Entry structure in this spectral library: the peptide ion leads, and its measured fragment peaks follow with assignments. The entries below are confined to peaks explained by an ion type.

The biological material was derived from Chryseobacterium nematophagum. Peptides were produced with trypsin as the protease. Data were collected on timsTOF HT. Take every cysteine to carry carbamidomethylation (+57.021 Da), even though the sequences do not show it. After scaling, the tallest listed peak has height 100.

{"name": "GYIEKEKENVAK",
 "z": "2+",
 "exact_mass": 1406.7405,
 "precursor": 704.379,
 "data": {"334.178": [5, "b3"], "560.299": [2, "y5"], "573.303": [1, "b5-H2O"], "585.334": [2, "y10-H2O^2+"], "585.824": [1, "y10-NH3^2+"], "594.333": [2, "y10^2+"], "631.322": [1, "b11^2+"], "675.877": [1, "y11^2+"], "688.395": [2, "y6"], "695.374": [4, "precursor-H2O^2+"], "695.852": [1, "precursor-NH3^2+"], "720.369": [2, "b6"], "799.430": [1, "y7-H2O"], "817.432": [6, "y7"], "928.524": [1, "y8-NH3"], "945.540": [5, "y8"], "977.494": [2, "b8"], "1056.552": [1, "y9-H2O"], "1074.570": [9, "y9"], "1091.519": [1, "b9"], "1407.749": [100, "precursor"]}}
Confidence: almost certain

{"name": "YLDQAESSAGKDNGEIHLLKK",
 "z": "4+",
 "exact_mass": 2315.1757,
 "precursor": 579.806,
 "data": {"244.094": [9, "internal DQ"], "249.160": [16, "a2"], "275.209": [11, "y2"], "277.155": [6, "b2"], "315.128": [9, "internal DQA"], "364.234": [7, "internal IHL"], "388.292": [14, "y3"], "392.180": [11, "b3"], "501.379": [18, "y4"], "638.434": [35, "y5"], "751.521": [24, "y6"], "789.933": [5, "y15-H2O^2+"], "790.435": [8, "y15-NH3^2+"], "937.585": [11, "y8"], "1051.628": [7, "y9"], "1166.654": [26, "y10"], "1294.752": [12, "y11"], "1334.751": [6, "y12-NH3"], "1351.775": [49, "y12"], "1404.797": [6, "y13-H2O"], "1422.812": [38, "y13"], "1491.828": [9, "y14-H2O"], "1509.841": [47, "y14"], "1596.873": [100, "y15"], "1707.911": [29, "y16-H2O"], "1725.917": [61, "y16"], "1778.938": [20, "y17-H2O"], "1796.946": [7, "y17"], "1906.992": [72, "y18-H2O"], "1925.011": [15, "y18"], "2022.015": [15, "y19-H2O"], "2040.042": [37, "y19"]}}
Confidence: almost certain